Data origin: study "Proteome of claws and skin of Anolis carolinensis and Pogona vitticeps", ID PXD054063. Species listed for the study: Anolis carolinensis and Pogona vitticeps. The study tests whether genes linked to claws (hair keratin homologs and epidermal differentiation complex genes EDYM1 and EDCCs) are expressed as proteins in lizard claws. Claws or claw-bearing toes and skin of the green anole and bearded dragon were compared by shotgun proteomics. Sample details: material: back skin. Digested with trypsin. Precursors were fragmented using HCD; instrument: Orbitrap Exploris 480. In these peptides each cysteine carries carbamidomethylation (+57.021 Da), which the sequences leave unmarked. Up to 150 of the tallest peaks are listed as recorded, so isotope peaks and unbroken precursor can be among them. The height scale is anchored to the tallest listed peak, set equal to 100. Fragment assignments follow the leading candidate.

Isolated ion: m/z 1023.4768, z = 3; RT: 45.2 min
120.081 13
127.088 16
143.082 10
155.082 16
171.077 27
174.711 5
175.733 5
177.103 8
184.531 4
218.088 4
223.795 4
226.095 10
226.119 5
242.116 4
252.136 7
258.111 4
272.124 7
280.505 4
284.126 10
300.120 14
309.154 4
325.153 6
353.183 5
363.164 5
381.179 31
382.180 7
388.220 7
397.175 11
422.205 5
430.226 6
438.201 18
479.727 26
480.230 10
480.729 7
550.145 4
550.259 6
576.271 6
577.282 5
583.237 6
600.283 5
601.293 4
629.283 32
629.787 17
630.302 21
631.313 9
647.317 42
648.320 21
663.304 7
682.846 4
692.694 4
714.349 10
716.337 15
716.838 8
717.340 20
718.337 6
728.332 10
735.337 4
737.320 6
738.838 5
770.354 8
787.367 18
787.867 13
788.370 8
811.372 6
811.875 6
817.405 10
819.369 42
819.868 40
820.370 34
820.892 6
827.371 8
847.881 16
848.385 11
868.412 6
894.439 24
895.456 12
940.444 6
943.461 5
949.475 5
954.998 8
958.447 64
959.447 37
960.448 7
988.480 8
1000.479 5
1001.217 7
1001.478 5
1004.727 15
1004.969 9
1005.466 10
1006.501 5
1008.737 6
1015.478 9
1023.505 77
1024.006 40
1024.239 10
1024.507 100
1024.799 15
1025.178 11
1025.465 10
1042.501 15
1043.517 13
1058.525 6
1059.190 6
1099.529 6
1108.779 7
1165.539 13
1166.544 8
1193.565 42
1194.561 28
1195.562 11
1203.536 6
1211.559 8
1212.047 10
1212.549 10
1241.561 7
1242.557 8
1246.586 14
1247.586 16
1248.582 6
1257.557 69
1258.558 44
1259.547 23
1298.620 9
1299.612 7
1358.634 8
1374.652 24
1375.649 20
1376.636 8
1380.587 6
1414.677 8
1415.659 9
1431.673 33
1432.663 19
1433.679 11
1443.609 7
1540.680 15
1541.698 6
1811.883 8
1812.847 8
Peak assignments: y(6) (630.302), y(7) (717.340), y(10) (958.447), y(10)++ (479.727), y(13) (1257.557), y(13)++ (629.283), y(15) (1443.609), y(16) (1540.680), y(17)++ (819.369), y(18)++ (847.881), y(25)++ (1211.559), b(2) (155.082), b(4) (325.153), b(5) (422.205), b(8) (647.317), b(12) (1042.501), b(13) (1099.529), b(14) (1246.586), b(15) (1374.652), b(16) (1431.673), y(10)-H2O (940.444), y(13)-CH4SO (1193.565), y(17)-CH4SO++ (787.367), b(12)-NH3 (1025.465), a(2) (127.088), internal P[Oxidation]G-CO (143.082), internal P[Oxidation]G (171.077), internal PQ (226.119), internal GAP[Oxidation] (242.116), internal GPP (252.136), internal PGE (284.126), internal GEP[Oxidation] (300.120), internal PPGE (381.179), internal PGEP[Oxidation] (397.175), internal PGEP[Oxidation]GE (583.237), internal P[Oxidation]GPQGF (600.283), imm F (120.081), internal PPGE iso1 (382.180), y(10)++ iso1 (480.230), y(10)++ iso2 (480.729), y(13)++ iso1 (629.787), b(8) iso1 (648.320), y(7) iso1 (718.337), y(17)-CH4SO++ iso1 (787.867), y(17)-CH4SO++ iso2 (788.370), y(17)++ iso1 (819.868), y(17)++ iso2 (820.370), y(18)++ iso1 (848.385), y(10) iso1 (959.447), y(10) iso2 (960.448), y(13)-CH4SO iso1 (1194.561), y(13)-CH4SO iso2 (1195.562), b(14) iso1 (1247.586), b(14) iso2 (1248.582), y(13) iso1 (1258.558), b(15) iso1 (1375.649)
Suggested sequence: GPP[Oxidation]GPPGAP[Oxidation]GPQGFQGPPGEP[Oxidation]GEP[Oxidation]GASGPM[Oxidation]GPR
Confidence: low
Alternatives: GPPGPP[Oxidation]GAP[Oxidation]GPQGFQGPPGEP[Oxidation]GEP[Oxidation]GASGPM[Oxidation]GPR (very low)